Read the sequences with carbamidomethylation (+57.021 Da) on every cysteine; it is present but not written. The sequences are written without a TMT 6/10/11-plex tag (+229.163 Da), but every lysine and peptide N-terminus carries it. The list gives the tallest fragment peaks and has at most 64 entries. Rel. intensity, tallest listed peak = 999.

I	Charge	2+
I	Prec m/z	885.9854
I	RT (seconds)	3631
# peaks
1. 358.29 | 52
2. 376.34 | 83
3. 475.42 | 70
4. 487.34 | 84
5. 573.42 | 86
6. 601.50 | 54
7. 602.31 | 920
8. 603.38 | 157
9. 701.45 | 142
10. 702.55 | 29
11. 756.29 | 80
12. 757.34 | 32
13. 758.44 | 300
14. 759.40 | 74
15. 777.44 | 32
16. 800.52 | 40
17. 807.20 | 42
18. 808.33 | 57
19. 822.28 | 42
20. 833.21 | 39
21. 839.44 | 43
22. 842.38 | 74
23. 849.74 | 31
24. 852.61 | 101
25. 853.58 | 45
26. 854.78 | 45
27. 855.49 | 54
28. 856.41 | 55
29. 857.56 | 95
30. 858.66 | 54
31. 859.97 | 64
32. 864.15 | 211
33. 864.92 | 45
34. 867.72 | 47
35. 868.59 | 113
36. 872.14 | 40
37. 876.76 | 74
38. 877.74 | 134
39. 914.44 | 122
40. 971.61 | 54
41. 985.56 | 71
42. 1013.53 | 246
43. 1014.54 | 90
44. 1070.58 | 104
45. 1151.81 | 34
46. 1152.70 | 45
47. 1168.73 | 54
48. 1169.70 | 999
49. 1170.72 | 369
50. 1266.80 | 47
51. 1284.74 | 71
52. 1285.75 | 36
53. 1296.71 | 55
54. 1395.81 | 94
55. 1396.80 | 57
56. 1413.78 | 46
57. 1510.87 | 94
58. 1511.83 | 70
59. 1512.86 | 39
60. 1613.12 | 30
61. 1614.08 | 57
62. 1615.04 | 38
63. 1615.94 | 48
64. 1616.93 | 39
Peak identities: 376.34 y1, 475.42 y2, 701.45 y4, 758.44 y5, 857.56 y6, 971.61 y7, 1169.70 y9, 1284.74 y10, 1413.78 y11, 487.34 b2, 602.31 b3, 800.52 b5, 914.44 b6, 1013.53 b7, 1070.58 b8, 1296.71 b10, 1395.81 b11, 1151.81 y9-H2O, 1152.70 y9-NH3, 1266.80 y10-H2O, 985.56 a7, 603.38 b3 M+1, 702.55 y4 M+1, 759.40 y5 M+1, 858.66 y6 M+1, 1014.54 b7 M+1, 1170.72 y9 M+1, 1285.75 y10 M+1
Ranking: {"QEDPTNVGPEVK": "firm"}
Calculated mass: 1769.9565 Da | Mass error: -0.2 ppm | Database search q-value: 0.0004 | Observed mass: 1769.956 Da | Residues whose order the peaks leave open: P4-T5, P9-E10

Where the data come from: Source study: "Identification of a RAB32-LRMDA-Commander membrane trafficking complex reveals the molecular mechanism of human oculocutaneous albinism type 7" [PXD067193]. The sample was sourced from Homo sapiens. Experimental condition: material: GFP-trap pulldown from cultured cells; treatment: GFP-trap pull-down; method: TMT 10plex, high-pH fractionated, SPS-MS3, Proteome Discoverer result file. Protease used: trypsin. Fragmentation was carried out by CID. The fragment scans are low resolution (about ±0.5 m/z).